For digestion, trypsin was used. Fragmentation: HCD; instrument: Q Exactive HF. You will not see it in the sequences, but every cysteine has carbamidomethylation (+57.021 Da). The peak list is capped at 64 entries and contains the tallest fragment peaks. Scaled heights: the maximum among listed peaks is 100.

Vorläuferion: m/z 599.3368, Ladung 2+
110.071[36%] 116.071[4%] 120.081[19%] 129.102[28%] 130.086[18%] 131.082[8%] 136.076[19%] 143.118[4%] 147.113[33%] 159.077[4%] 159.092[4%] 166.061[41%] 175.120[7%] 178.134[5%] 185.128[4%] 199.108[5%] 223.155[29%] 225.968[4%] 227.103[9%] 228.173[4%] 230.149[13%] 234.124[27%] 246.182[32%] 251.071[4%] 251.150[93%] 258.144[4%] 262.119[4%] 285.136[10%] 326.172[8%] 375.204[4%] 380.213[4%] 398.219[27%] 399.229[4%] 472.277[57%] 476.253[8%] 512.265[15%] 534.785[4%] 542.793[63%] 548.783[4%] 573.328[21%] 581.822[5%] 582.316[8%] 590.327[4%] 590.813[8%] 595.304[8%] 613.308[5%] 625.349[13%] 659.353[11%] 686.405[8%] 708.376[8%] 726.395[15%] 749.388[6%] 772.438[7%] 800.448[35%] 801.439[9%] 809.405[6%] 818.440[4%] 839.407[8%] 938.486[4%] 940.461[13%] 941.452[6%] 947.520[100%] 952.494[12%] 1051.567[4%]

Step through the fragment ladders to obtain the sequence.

Precursor neutral mass is 1196.659 Da (m/z 599.3368, charge state 2+).

For the y series, read from the C-terminus and start from water plus a proton (19.018):
y1 147.113: +128.095 = K
y2 246.182: +99.069 = V
y4 472.277: +226.095 = possibly E + P
y5 573.328: +101.051 = T
y6 686.405: +113.077 = L/I
y7 800.448: +114.043 = N
y8 947.520: +147.072 = F
Delta mass, final y ion to intact peptide (MH+): 250.15 = possibly H + L/I

The b-ion series, read from the N-terminus, with a start of 1.007 (one proton):
b2 251.150: +250.143 = possibly H + L/I
b3 398.219: +147.069 = F
b4 512.265: +114.046 = N
b5 625.349: +113.084 = L/I
b6 726.395: +101.046 = T
b8 952.494: +226.099 = possibly E + P
b9 1051.567: +99.073 = V
Gap from the last b ion to MH+ - H2O: 128.09 = K

Sequence with mass gaps: [250.143 Da]FNLT[226.099 Da]VK. L stands for leucine or isoleucine, which have the same mass.

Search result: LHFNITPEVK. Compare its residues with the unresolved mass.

250.143 = LH (calculated 250.143)
226.099 = PE (calculated 226.095)
The whole peptide comes to 1196.655 Da, against 1196.659 measured.

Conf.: very high
Assigned peaks: y1 at 147.113; y2 at 246.182; y4 at 472.277; y5 at 573.328; y6 at 686.405; y7 at 800.448; y8 at 947.520; y9++ at 542.793; b2 at 251.150; b3 at 398.219; b4 at 512.265; b5 at 625.349; b6 at 726.395; b8 at 952.494; b9 at 1051.567; y1-H2O at 129.102; y1-NH3 at 130.086; y2-H2O at 228.173; b3-H2O at 380.213; b6-H2O at 708.376; a2 at 223.155; p-H2O++ at 590.327; int. TP at 199.108; int. PE at 227.103; int. FN-CO at 234.124; int. FN at 262.119; int. HF at 285.136; int. PEV at 326.172; int. FNI at 375.204; int. FNIT at 476.253; imm(H) at 110.071; imm(F) at 120.081